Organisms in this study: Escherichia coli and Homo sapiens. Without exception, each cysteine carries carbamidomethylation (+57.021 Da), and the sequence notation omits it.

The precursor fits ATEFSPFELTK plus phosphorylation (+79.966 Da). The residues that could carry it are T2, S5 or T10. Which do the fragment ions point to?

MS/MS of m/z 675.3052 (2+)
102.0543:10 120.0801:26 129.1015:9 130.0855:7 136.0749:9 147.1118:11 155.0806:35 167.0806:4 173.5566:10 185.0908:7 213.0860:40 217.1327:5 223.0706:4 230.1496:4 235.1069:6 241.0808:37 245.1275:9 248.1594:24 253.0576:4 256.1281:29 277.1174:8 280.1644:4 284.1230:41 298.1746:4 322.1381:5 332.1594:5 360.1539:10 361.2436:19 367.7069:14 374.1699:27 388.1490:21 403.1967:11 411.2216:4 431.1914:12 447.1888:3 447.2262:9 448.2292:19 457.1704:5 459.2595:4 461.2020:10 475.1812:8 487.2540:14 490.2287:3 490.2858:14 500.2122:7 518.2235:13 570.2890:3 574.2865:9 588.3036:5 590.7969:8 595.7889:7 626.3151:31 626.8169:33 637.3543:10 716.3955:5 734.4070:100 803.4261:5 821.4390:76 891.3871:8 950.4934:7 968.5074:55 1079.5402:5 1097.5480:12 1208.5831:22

The modification is located at T2, i.e. AT(ph)EFSPFELTK. Ion(s) y7 at 821.4390, y8 at 968.5074 and y9 at 1097.5480: match for T2, no match for S5. y6 at 734.4070, y7 at 821.4390 and y8 at 968.5074 can be matched with the modification on T2, but not with it on T10.

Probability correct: 0.99
Assigned peaks:
immonium E 102.05
immonium F 120.08
y1-H2O 129.10
y1-NH3 130.09
y1 147.11
b2-H3PO4 155.08
SP-H2O internal 167.08
SP internal 185.09
PF-CO internal 217.13
y2-H2O 230.15
FS internal 235.11
PF internal 245.13
y2 248.16
b2 253.06
EF internal 277.12
b3-H3PO4 284.12
FSP internal 332.16
y3 361.24
y6^2 367.71
PFE internal 374.17
y7^2 411.22
b4-H3PO4 431.19
EFSP internal 461.20
PFEL internal 487.25
y4 490.29
b5-H3PO4 518.22
PFELT internal 588.30
y10-H3PO4^2 590.80
precursor-H3PO4^2 626.32
precursor-H3PO4^2 iso1 626.82
y5 637.35
y6-H2O 716.40
y6 734.41
y7-H2O 803.43
y7 821.44
b8-H3PO4 891.39
y8-H2O 950.49
y8 968.51
y9-H2O 1079.54
y9 1097.55